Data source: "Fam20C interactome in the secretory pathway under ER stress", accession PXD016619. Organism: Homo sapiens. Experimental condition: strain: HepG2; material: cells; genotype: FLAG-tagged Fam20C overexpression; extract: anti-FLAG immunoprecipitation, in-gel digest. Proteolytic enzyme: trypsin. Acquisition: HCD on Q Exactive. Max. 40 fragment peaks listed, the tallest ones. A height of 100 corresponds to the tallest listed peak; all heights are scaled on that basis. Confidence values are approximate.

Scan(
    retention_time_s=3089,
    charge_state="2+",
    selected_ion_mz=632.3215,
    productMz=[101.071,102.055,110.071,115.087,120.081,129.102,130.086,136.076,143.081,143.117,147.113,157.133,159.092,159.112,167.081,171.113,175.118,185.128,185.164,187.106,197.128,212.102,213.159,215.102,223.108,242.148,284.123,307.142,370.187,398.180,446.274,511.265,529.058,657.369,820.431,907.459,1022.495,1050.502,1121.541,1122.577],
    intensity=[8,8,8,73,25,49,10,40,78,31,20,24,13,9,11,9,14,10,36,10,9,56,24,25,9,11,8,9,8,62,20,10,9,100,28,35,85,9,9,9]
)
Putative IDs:
- AAVDSYPNWLK	99%
Formula: C59H86N14O17
Theoretical neutral mass: 1262.6295 Da
Cleavages seen: 7 of 10
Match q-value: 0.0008
Organism: Homo sapiens
Measured neutral mass: 1262.628 Da
Annotated peaks: 147.113 (y1+ +K), 446.274 (y3+ +WL), 657.369 (y5+ +PN), 820.431 (y6+ +Y), 907.459 (y7+ +S), 1022.495 (y8+ +D), 143.081 (b2+ +AA), 242.148 (b3+ +V), 129.102 (y1-H2O+), 130.086 (y1-NH3+), 115.087 (a2+), 143.117 (int. AV-CO), 171.113 (int. AV), 187.106 (int. VD-CO), 212.102 (int. PN), 215.102 (int. VD), 398.180 (int. PNW), 511.265 (int. PNWL), 136.076 (imm(Y)), 159.092 (imm(W))